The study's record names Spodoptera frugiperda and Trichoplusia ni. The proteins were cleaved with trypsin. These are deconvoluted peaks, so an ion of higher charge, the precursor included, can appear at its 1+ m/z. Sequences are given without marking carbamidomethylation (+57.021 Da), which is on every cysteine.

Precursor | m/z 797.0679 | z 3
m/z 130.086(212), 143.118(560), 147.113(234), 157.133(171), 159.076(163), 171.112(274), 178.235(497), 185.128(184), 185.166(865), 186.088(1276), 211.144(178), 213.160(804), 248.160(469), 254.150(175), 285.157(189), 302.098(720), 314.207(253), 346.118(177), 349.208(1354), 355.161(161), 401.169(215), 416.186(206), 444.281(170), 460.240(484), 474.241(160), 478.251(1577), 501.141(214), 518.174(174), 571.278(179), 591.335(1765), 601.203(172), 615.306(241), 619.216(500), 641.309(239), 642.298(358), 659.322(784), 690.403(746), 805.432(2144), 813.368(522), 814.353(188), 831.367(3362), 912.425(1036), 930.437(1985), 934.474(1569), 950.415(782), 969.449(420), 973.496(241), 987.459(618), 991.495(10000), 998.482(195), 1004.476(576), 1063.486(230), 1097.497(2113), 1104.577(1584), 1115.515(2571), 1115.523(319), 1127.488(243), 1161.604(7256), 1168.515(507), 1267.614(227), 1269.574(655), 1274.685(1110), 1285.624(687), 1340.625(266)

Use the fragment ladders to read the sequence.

A neutral mass of 2388.182 Da follows from the precursor at m/z 797.0679 with charge 3+.

y-ion ladder, read starting at the C-terminus, from H2O plus a proton (19.018):
y1 147.113: +128.095 = K
y2 248.160: +101.047 = T
y3 349.208: +101.048 = T
y4 478.251: +129.043 = E
y5 591.335: +113.084 = L/I
y6 690.403: +99.068 = V
y7 805.432: +115.029 = D
y8 934.474: +129.042 = E
y9 991.495: +57.021 = G
y10 1104.577: +113.082 = L/I
y11 1161.604: +57.027 = G
y12 1274.685: +113.081 = L/I
Beyond the last y ion, up to the whole peptide (MH+): 1114.50 = a gap of unknown composition

In the b series, reading runs from the N-terminus and begins at a proton (1.007):
b2 213.160: +212.153 = a gap that fits L/I + V (order open)
b3 314.207: +101.047 = T
b4 474.241: +160.034 = C(+57.02)
b6 659.322: +185.081 = a gap that fits A + N, or G + Q (order open)
b8 831.367: +172.045 = a gap that fits D + G (order open)
b9 930.437: +99.070 = V
b10 987.459: +57.022 = G
b11 1115.515: +128.056 = Q
b13 1285.624: +170.109 = a gap that fits A + V, or G + L/I (order open)

Reading, N- to C-terminus: [212.153 Da]TC[185.081 Da][172.045 Da]VGQLGLGEDVLETTK (unresolved stretches are given as masses). Read L as L or I.

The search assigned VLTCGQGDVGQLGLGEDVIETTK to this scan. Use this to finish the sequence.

- VL: calculated 212.152, observed 212.153
- GQ: calculated 185.080, observed 185.081
- GD: calculated 172.048, observed 172.045
Calculated mass 2388.184 Da; observed 2388.182 Da.

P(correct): 99%
Fragment assignments: 130.086: y(1)-NH3 | 143.118: internal-LG-CO | 147.113: y(1) | 171.112: internal-LG | 185.166: a(2) | 186.088: internal-GQ | 213.160: b(2) | 248.160: y(2) | 285.157: internal-VGQ | 302.098: internal-GED | 314.207: b(3) | 346.118: internal-CGQ | 349.208: y(3) | 401.169: internal-GEDV | 460.240: y(4)-H2O | 474.241: b(4) | 478.251: y(4) | 591.335: y(5) | 641.309: b(6)-H2O | 642.298: b(6)-NH3 | 659.322: b(6) | 690.403: y(6) | 805.432: y(7) | 831.367: b(8) | 912.425: b(9)-H2O | 930.437: b(9) | 934.474: y(8) | 969.449: b(10)-H2O | 987.459: b(10) | 991.495: y(9) | 1097.497: b(11)-H2O | 1104.577: y(10) | 1115.515: b(11) | 1161.604: y(11) | 1267.614: b(13)-H2O | 1274.685: y(12) | 1285.624: b(13)